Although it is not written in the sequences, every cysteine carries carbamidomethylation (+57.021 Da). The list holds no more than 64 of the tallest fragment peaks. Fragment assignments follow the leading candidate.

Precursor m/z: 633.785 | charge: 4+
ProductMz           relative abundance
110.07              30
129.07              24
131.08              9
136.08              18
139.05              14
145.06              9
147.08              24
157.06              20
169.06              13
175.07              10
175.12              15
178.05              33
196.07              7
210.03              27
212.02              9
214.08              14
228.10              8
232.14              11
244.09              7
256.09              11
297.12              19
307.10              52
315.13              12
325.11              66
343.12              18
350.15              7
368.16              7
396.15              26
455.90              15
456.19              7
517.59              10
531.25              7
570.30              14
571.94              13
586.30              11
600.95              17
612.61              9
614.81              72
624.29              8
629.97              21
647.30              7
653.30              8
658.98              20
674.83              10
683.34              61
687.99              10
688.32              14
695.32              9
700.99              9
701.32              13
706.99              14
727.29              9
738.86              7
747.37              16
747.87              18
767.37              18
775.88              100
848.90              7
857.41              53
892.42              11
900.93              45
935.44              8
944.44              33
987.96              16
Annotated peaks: 175.12 y1+ +R, 586.30 y11++, 614.81 y12++ +G, 683.34 y13++ +H, 455.90 y13+++, 747.37 y14++ +Q, 775.88 y15++ +G, 517.59 y15+++, 857.41 y16++ +Y, 571.94 y16+++, 900.93 y17++ +S, 600.95 y17+++, 944.44 y18++ +S, 629.97 y18+++, 987.96 y19++ +S, 658.98 y19+++, 687.99 y20+++ +S, 706.99 y21+++ +G, 169.06 b2+ +[Gln->pyro-Glu]-QG, 256.09 b3+ +S, 343.12 b4+ +S, 674.83 y13-NH3++, 738.86 y14-NH3++, 848.90 y16-NH3++, 892.42 y17-NH3++, 935.44 y18-H2O++, 325.11 b4-H2O+, 396.15 b5-H2O+, 228.10 a3+, 315.13 a4+, 129.07 internal AG, 145.06 internal GS, 147.08 internal SS-CO, 157.06 internal SS-H2O, 175.07 internal SS, 110.07 immonium H, 136.08 immonium Y, 688.32 y20+++ isotope, 747.87 y14++ isotope
Putative peptide: [Gln->pyro-Glu]-QGSSAGSSSSYGQHGSGSRQSLGHSR (near certain)
PTMs: cyclisation to pyroglutamate on the N-terminus
Chemical formula: C99H154N38O41
Share of listed intensity explained: 73%
Protein match: Hornerin (HRNR, Q86YZ3)
Precursor neutral mass: 2531.111 Da
Residues the ladder does not order: Q1-G2, S16-S25

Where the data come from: The study's record names Acyrthosiphon pisum and Mus musculus. Conditions of this sample: material: tissue membrane protein fraction (pooled TMT mix of six tissues); tmt channels: kidney, heart, brain, liver, brown adipose tissue, white adipose tissue (2 replicates each), tissue mixture; extract: SDC-ACE enriched de-palmitoylated peptides; method: TMTpro labelling, high pH RP fractionation, Orbitrap Exploris 480, HCD; fraction: high pH fraction 02. Digestion protease: trypsin. Precursors were fragmented using HCD.